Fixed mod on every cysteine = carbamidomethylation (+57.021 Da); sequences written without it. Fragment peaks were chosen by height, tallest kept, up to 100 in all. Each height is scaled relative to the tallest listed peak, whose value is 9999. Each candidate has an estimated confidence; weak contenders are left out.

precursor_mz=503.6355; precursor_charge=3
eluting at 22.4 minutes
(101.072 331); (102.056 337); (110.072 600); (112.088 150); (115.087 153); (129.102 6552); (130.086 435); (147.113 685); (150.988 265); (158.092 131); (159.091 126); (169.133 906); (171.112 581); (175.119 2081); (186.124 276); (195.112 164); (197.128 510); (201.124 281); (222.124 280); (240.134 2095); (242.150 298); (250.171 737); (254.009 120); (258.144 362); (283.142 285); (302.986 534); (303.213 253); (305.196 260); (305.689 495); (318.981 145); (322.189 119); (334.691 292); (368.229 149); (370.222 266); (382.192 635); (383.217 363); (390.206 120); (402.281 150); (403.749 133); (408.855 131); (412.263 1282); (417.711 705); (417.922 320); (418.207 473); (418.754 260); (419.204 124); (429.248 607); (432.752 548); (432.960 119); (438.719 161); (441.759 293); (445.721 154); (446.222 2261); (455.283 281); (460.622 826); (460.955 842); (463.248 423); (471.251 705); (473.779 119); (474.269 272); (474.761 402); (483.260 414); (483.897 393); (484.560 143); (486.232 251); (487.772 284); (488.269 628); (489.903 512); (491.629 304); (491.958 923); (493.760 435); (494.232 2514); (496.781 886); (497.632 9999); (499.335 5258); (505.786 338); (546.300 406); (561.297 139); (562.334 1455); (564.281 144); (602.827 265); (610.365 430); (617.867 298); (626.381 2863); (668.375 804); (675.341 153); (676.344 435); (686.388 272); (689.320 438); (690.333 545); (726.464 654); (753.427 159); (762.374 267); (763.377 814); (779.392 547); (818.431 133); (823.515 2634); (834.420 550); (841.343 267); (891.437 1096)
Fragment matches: y_1+ 175.119; y_2+ 303.213; y_3+ 402.281; y_4+ 499.335; y_4++ 250.171; y_6+ 726.464; y_7+ 823.515; y_7++ 412.263; y_10++ 562.334; y_11++ 626.381; y_11+++ 417.922; y_12+++ 460.622; b_2+ 258.144; b_6+ 686.388; b_8++ 441.759; b_9++ 505.786; y_1-NH3+ 158.092; y_5-NH3+ 610.365; y_5-NH3++ 305.689; y_7-NH3++ 403.749; y_11-NH3++ 617.867; b_2-H2O+ 240.134; b_3-H2O+ 368.229; b_4-H2O+ 483.260; b_6-H2O+ 668.375; b_6-H2O++ 334.691; b_7-H2O++ 383.217; b_8-H2O++ 432.752; b_9-H2O++ 496.781; a_1+ 102.056; precursor-H2O+++ 497.632; int PV-CO 169.133; int GK 186.124; int PV 197.128; int KKDG 429.248; Q immonium 101.072; R-NH3 immonium 112.088; y_12+++ iso1 460.955
Candidate sequences:
- EKKDGKPVQPVKR (confidence 0.99)
Modifications: none
Molecular formula: C66H117N21O19
Calculated monoisotopic mass: 1507.8835 Da
Mass error: +0.8 ppm
Source protein: Zinc finger matrin-type protein 2 (ZMAT2, Q96NC0)
Protein positions: 34-46
Measured neutral mass: 1507.885 Da

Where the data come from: Sample species: Homo sapiens. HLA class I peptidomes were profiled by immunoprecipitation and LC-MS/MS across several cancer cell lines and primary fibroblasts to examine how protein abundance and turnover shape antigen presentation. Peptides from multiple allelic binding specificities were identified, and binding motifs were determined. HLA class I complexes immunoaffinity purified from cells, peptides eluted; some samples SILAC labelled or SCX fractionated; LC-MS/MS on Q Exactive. Note that fragmentation was by HCD.